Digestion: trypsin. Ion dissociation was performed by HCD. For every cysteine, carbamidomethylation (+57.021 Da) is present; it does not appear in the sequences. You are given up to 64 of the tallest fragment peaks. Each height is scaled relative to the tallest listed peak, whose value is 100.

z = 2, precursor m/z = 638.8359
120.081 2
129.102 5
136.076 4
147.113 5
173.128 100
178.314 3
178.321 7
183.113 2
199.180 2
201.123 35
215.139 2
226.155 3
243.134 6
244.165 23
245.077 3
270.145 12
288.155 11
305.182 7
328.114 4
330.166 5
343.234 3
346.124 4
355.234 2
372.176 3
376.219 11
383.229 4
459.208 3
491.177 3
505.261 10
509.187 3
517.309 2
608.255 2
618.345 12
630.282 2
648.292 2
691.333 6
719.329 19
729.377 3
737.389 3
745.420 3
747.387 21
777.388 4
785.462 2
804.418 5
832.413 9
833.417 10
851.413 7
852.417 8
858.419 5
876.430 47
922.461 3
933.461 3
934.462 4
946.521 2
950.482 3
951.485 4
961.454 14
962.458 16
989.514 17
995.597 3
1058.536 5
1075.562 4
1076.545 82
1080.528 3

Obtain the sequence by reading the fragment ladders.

Charge 2+ and m/z 638.8359 put the neutral mass of the precursor at 1275.657 Da.

We read the y series from the C-terminus, starting from water plus a proton (19.018):
y1 147.113: +128.095 = K
y3 305.182: +158.069 = a gap consistent with A + S, or G + T
y4 376.219: +71.037 = A
y5 505.261: +129.042 = E
y6 618.345: +113.084 = L/I
y7 747.387: +129.042 = E
y8 876.430: +129.043 = E
y9 989.514: +113.084 = L/I
y10 1076.545: +87.031 = S
MH+ minus the last y ion: 200.12 = a gap consistent with L/I + S, or T + V

b-ion series, N-terminus onward, starting at 1.007 (a proton):
b2 201.123: +200.116 = a gap consistent with L/I + S, or T + V
b3 288.155: +87.032 = S

Combined: <200.116>SLEELEA<158.069>K. These steps give only the mass of each gap. Read L as L or I.

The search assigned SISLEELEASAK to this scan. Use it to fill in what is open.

200.116 = SI (calculated 200.116)
158.069 = SA (calculated 158.069)
Total: 1275.656 Da calculated, 1275.657 Da from the precursor.

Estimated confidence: 99%
Peaks accounted for:
ion	m/z
y1-H2O	129.102
y1	147.113
a2	173.128
b2-H2O	183.113
b2	201.123
int LE-CO	215.139
int LE	243.134
b3-H2O	270.145
b3	288.155
y3	305.182
int SLE	330.166
int LEE	372.176
y4	376.219
b4-H2O	383.229
int SLEE	459.208
y5	505.261
y6	618.345
y7-H2O	729.377
y7	747.387
y8-H2O	858.419
y8	876.430
y9	989.514
y10-H2O	1058.536
y10	1076.545